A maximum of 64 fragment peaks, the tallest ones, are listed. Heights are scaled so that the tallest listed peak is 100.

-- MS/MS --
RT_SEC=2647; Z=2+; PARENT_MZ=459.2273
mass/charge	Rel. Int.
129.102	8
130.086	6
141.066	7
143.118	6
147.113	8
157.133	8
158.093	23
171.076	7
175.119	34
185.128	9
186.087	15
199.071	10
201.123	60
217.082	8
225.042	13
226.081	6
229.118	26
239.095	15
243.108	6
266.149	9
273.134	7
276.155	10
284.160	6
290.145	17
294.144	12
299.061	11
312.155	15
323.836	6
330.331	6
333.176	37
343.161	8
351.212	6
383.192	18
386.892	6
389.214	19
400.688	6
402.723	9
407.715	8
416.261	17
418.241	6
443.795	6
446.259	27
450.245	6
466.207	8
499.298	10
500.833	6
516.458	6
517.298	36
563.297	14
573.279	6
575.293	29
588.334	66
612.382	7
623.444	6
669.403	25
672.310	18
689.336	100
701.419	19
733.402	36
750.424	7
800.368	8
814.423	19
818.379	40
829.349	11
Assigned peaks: 158.09 -> y(1)-NH3; 175.12 -> y(1); 201.12 -> a(2); 229.12 -> b(2); 290.15 -> y(2); 343.16 -> b(3); 389.21 -> y(3); 400.69 -> y(6)-H2O(2+); 575.29 -> y(4); 672.31 -> y(5)-NH3; 689.34 -> y(5); 800.37 -> y(6)-H2O; 818.38 -> y(6)
ID: VENWVDR (prob. 99%)
Monoisotopic mass: 916.4403 Da
Matched intensity: 38%
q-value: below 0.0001
Organism: Chlamydomonas reinhardtii
Observed mass: 916.440 Da
Stretches of unproven order: none

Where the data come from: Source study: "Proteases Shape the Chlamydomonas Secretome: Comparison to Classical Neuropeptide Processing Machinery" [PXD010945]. Taxonomy: Chlamydomonas reinhardtii. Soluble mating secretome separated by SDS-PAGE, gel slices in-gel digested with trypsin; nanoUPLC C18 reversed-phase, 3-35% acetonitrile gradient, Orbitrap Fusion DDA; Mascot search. Sample details: material: soluble secretome of mating gametes; extract: SDS-PAGE gel slice, tryptic digest. The proteins were cleaved with trypsin. What were the spectra measured on? Orbitrap Fusion.